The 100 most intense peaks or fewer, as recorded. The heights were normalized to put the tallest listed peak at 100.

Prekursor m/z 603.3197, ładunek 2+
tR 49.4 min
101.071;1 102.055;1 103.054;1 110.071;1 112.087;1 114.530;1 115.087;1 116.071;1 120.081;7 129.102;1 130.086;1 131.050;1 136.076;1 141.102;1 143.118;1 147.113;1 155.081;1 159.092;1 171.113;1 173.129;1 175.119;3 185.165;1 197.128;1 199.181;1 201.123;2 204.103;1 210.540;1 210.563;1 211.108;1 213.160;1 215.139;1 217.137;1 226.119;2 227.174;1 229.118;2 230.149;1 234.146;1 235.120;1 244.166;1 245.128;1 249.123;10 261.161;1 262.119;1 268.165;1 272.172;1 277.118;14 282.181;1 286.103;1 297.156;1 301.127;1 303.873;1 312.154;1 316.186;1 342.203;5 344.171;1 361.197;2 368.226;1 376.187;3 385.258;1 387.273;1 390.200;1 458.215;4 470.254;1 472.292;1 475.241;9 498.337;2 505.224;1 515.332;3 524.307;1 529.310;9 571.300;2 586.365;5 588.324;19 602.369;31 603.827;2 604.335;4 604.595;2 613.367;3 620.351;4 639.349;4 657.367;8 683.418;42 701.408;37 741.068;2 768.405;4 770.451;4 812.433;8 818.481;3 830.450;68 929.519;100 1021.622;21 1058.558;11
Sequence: FEVELLNWR
ID confidence: almost certain
PTMs: none; Chemical formula: C57H84N14O15; Theoretical neutral mass: 1204.6241 Da; Matched intensity: 63%; Cleavages seen: 8 of 8; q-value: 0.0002; From protein: peptidylprolyl isomerase (PPAR00522_LOCUS7762, A0A7S0UYM0)
Ion assignments: 175.119 [y1]; 361.197 [y2]; 475.241 [y3]; 588.324 [y4]; 701.408 [y5]; 830.450 [y6]; 929.519 [y7]; 1058.558 [y8]; 277.118 [b2]; 376.187 [b3]; 505.224 [b4]; 344.171 [y2-NH3]; 458.215 [y3-NH3]; 571.300 [y4-NH3]; 812.433 [y6-H2O]; 249.123 [a2]; 199.181 [internal LL-CO]; 201.123 [internal EV-CO]; 211.108 [internal EV-H2O]; 227.174 [internal LL]; 229.118 [internal EV]; 301.127 [internal NW]; 342.203 [internal VEL]; 102.055 [imm(E)]; 112.087 [imm(R-NH3)]; 120.081 [imm(F)]; 159.092 [imm(W)]

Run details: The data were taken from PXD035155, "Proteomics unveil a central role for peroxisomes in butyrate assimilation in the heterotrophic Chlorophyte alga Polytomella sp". This sample is of Polytomella sp. SAG 198.80 origin. Sample details: strain: SAG 198.80; material: cells; medium: HBP medium with butyrate (1 gC/L); time: exponential growth phase. Proteins were proteolysed with trypsin. MS used: Q Exactive HF.